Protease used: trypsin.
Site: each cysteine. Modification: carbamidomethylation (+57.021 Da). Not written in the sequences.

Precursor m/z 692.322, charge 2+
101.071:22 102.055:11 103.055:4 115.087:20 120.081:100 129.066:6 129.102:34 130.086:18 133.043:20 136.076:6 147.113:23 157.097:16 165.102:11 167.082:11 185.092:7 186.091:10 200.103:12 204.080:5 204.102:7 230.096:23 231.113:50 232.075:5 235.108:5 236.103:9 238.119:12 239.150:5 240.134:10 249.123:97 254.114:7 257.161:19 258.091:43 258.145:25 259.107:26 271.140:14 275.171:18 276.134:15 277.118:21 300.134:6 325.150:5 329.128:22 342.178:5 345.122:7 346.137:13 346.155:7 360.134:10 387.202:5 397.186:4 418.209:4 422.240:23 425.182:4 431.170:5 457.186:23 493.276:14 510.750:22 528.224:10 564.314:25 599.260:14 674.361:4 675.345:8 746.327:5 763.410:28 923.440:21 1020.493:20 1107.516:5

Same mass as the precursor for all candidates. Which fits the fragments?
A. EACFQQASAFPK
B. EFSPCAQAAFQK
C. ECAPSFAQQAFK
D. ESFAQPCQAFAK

Choose B, EFSPCAQAAFQK. Matches (b and y ions) = 1 for A, 11 for B, 2 for C and 4 for D.

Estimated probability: 99%
Identified fragments: y1 147.113, y2 275.171, y3 422.240, y4 493.276, y5 564.314, y7 763.410, y8 923.440, y9 1020.493, y9++ 510.750, y10 1107.516, b2 277.118, y1-H2O 129.102, y1-NH3 130.086, y2-H2O 257.161, y2-NH3 258.145, y6-NH3 675.345, b2-H2O 259.107, b3-H2O 346.137, a1 102.055, a2 249.123, int SP-CO 157.097, int SP-H2O 167.082, int SP 185.092, int AQ 200.103, int CA-CO 204.080, int PC-CO 230.096, int CA 232.075, int FS 235.108, int PC 258.091, int AQA 271.140, int FQ 276.134, int PCA 329.128, int AQAA 342.178, int SPC 345.122, int CAQ 360.134, int QAAF 418.209, int CAQA 431.170, int PCAQ 457.186, int PCAQA 528.224, int PCAQAA 599.260, immonium Q 101.071, immonium F 120.081, immonium C(cam) 133.043